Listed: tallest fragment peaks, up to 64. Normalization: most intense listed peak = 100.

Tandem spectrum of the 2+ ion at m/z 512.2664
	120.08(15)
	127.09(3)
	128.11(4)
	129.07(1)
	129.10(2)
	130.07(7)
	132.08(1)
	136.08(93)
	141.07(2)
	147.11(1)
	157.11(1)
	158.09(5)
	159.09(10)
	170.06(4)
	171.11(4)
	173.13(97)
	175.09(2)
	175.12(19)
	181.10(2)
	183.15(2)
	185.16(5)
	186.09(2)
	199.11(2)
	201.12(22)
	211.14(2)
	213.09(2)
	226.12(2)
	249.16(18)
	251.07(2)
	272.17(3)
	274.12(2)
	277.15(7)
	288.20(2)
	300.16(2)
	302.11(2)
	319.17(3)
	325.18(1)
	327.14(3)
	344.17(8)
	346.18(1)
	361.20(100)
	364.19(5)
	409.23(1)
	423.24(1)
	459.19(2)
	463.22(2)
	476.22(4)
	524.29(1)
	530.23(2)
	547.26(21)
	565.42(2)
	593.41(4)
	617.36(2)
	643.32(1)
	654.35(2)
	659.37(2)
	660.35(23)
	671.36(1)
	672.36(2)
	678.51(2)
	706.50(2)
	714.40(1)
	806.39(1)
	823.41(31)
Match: SLYLADWR - 99%
Modified residues: none
Elemental formula: C48H70N12O13
Intensity explained: 82%
Cleavages seen: 6 of 7
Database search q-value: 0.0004
Organism: Salpingoeca rosetta
Precursor neutral mass: 1022.518 Da
Peak assignments: y1 175.12, y2 361.20, y3 476.22, y4 547.26, y5 660.35, y6 823.41, b2 201.12, b3 364.19, y1-18 157.11, y1-17 158.09, y2-17 344.17, y3-17 459.19, y4-17 530.23, y5-17 643.32, y6-17 806.39, b3-18 346.18, a2 173.13, int(LY-28) 249.16, int(DW-28) 274.12, int(LY) 277.15, int(LAD) 300.16, int(DW) 302.11, int(YLAD) 463.22, imm Y 136.08, imm W 159.09

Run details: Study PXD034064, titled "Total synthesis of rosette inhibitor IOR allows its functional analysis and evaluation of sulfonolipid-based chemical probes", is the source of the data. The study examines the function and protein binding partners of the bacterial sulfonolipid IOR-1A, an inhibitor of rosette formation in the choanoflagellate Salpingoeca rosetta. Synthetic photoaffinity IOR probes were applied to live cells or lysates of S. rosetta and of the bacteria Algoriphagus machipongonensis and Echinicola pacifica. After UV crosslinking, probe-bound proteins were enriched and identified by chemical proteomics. Protease: trypsin.